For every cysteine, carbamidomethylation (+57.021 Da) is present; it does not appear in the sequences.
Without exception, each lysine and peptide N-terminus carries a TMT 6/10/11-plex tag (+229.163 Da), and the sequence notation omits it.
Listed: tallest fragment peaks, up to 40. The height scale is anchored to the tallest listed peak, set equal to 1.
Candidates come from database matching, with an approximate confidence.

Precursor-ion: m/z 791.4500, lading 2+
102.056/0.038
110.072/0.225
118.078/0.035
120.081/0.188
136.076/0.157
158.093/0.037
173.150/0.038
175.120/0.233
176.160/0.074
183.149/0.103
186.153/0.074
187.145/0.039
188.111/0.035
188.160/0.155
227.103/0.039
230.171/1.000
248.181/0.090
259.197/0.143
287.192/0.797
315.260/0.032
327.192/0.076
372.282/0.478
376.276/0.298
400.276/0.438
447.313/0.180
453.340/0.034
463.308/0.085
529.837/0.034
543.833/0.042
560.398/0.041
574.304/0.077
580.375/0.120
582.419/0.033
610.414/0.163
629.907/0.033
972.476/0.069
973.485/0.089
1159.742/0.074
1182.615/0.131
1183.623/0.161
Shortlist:
  GIPIPITPEMER (90%)
Modifications: only the fixed ones
Molecular formula: C68[13C]4H121N16[15N]O20S
Theoretical neutral mass: 1580.8799 Da
Mass error: +3.5 ppm
Cleavages seen: 4 of 11
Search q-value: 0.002
Organism: Mus musculus
Neutral mass: 1580.885 Da
Assignments:
- 102.056: Imm-E
- 158.093: y_1-NH3
- 175.120: y_1
- 227.103: int(PE)
- 230.171: whole tag
- 259.197: a_1
- 287.192: b_1
- 372.282: a_2
- 400.276: b_2
- 582.419: a_4
- 610.414: b_4
- 972.476: y_8
- 1182.615: y_10
- 1183.623: y_10 isotope

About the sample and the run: The material is from Mus musculus. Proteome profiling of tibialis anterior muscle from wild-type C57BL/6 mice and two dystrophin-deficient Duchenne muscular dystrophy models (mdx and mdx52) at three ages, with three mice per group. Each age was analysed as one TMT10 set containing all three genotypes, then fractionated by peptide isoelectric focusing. Proteolytic enzyme: trypsin. The measurements used Q Exactive as the mass spectrometer and HCD for fragmentation.